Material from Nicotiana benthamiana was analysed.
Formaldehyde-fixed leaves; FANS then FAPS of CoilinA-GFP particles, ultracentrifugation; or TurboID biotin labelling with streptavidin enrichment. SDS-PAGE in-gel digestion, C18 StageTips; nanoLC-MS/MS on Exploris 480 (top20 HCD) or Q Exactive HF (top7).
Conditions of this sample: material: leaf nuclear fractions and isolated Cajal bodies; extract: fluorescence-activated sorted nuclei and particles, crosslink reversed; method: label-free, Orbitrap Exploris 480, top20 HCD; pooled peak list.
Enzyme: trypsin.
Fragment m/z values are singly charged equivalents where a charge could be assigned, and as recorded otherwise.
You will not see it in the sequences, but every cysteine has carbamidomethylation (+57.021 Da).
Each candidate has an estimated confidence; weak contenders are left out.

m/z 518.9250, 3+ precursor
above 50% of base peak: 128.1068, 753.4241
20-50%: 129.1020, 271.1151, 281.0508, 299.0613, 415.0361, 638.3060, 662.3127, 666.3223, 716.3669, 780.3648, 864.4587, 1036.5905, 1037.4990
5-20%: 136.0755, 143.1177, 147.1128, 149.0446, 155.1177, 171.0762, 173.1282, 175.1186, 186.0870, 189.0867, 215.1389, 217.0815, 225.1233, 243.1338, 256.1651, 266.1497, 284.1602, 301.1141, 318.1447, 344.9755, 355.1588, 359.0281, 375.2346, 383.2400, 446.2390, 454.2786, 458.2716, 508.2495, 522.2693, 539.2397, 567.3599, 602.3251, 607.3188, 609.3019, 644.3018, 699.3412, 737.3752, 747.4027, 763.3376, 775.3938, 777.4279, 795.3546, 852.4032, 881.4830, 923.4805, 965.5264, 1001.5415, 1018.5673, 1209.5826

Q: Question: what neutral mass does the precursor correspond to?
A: The neutral mass is 1553.753 Da, from (m/z − 1.00728) × 3.

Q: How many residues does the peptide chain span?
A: Number of residues: 14.

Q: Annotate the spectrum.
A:
| m/z | ion |
|---|---|
| 175.1186 | y1 +R |
| 375.2346 | y3 +SL |
| 522.2693 | y4 +M[Oxidation] |
| 609.3019 | y5 +S |
| 666.3223 | y6 +G |
| 780.3648 | y7 +N |
| 217.0815 | b2 +TD |
| 662.3127 | b6 |
| 775.3938 | b7 +I |
| 458.2716 | y4-CH4SO |
| 602.3251 | y6-CH4SO |
| 716.3669 | y7-CH4SO |
| 763.3376 | y7-NH3 |
| 644.3018 | b6-H2O |
| 508.2495 | b10-H2O(2+) |
| 189.0867 | a2 |
| 747.4027 | a7 |
| 318.1447 | PYG internal |
| 446.2390 | KPYG internal |
| 136.0755 | immonium Y |

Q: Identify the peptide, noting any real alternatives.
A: {"TDKPYGINGSM[Oxidation]SLR": "very strong, 99%"}

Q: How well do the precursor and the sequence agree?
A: Error in ppm: +1.5 (calculated m/z 518.9242).

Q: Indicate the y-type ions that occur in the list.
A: y1, y3, y4, y5, y6 and y7.

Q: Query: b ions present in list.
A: b2, b6 and b7.

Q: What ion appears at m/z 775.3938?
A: m/z 775.3938 is assigned as b7, that is, the first 7 residues (TDKPYGI), charge 1+.